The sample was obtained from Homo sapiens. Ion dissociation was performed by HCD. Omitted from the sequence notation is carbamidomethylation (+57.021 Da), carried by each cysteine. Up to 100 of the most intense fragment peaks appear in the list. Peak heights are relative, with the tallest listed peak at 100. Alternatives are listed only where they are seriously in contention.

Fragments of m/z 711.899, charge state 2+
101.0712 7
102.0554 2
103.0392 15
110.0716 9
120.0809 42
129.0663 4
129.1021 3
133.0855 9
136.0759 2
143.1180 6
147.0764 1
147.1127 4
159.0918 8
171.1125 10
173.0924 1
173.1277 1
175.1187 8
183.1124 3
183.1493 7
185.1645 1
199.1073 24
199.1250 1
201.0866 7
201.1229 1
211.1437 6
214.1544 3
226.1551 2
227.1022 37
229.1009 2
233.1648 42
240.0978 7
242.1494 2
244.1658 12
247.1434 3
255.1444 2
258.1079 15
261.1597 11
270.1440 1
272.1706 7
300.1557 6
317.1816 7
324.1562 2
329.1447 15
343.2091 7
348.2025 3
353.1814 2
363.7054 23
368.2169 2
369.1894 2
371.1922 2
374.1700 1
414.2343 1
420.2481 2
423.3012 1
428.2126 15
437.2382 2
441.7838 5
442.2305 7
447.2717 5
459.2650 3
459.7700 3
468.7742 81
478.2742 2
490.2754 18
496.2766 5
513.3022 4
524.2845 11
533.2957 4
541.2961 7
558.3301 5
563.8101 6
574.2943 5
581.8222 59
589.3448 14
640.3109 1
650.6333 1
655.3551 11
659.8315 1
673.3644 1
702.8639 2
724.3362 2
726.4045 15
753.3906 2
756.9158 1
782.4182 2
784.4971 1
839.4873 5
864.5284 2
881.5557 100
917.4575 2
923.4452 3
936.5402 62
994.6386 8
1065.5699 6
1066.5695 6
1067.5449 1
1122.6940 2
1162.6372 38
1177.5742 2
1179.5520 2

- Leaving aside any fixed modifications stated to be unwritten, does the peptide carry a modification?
  Negative.

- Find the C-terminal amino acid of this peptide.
  The residue is arginine (R).

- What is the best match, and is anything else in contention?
  LFPEPLHVFAPR - 99%

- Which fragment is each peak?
  - 468.7742: y8 2+
- 936.5402: y8
- 581.8222: y10 2+
- 233.1648: a2
- 120.0809: immonium F
- 1162.6372: y10
- 227.1022: int PE
- 199.1073: int PE-CO
- 363.7054: y6 2+
- 490.2754: y4
- 726.4045: y6
- 589.3448: y5
- 261.1597: b2
- 655.3551: y11 2+
- 524.2845: y9-H2O 2+
- 110.0716: immonium H
- 175.1187: y1
- 272.1706: y2
- 183.1493: int PL-CO
- 343.2091: y3
- 211.1437: int PL
- 839.4873: y7
- 447.2717: int PLHV
- 574.2943: int PEPLH
- 533.2957: y9 2+
- 348.2025: int PLH
- 247.1434: int VF
- 420.2481: y7 2+
- 437.2382: int PEPL
- 255.1444: y2-NH3
- 324.1562: int PEP
- 102.0554: immonium E
- 673.3644: int PEPLHV
- 374.1700: int FPE

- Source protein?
  DNA (cytosine-5)-methyltransferase 1 (DNMT1, P26358), residues 1326 to 1337.

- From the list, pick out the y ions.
  y1, y2, y3, y4, y5, y6, y7, y8, y9, y10 and y11.

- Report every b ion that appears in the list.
  b2.